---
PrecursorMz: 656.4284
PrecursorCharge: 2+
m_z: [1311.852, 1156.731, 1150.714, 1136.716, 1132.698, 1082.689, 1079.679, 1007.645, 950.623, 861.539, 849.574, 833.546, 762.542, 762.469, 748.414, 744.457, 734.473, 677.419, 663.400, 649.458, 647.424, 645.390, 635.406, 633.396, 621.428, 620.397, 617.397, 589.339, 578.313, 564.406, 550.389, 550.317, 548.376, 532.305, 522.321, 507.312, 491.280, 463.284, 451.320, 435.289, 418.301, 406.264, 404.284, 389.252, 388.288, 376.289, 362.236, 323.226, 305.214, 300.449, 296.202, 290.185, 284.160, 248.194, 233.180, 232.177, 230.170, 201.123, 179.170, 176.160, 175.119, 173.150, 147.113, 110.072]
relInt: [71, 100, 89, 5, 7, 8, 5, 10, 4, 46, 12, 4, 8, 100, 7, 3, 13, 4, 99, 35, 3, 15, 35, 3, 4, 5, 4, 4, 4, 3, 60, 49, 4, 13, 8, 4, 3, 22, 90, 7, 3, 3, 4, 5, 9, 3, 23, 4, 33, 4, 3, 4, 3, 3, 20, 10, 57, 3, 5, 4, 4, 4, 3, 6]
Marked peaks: int SL = 201.123 | tag ion = 305.214 | b(1) = 362.236 | a(2) = 435.289 | y(1) = 451.320 | b(2) = 463.284 | a(3) = 522.321 | b(3)-H2O = 532.305 | b(3) = 550.317 | y(2) = 550.389 | a(4) = 635.406 | b(4)-H2O = 645.390 | precursor-H2O(2+) = 647.424 | y(3) = 649.458 | b(4) = 663.400 | a(5) = 734.473 | b(5)-H2O = 744.457 | b(5) = 762.469 | y(4) = 762.542 | a(6) = 833.546 | y(5) = 849.574 | b(6) = 861.539 | y(6) = 950.623 | precursor = 1311.852
Sequence: [TMTpro]-GTSLVVK[TMTpro]
Estimated confidence: 99%
Could also be: none in contention
Elemental formula: C47[13C]14H108N10[15N]4O16; Theoretical neutral mass: 1310.8419 Da; Precursor mass error: +0.3 ppm; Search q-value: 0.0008; Protein match: Titin (TTN, Q8WZ42); Location: 31211-31217; Organism: Homo sapiens

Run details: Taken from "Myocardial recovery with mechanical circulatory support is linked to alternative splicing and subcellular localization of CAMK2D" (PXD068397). Organism of origin: Homo sapiens. The proteins had been digested by trypsin. Spectrometer: Q Exactive HF-X. These are deconvoluted peaks, so an ion of higher charge, the precursor included, can appear at its 1+ m/z.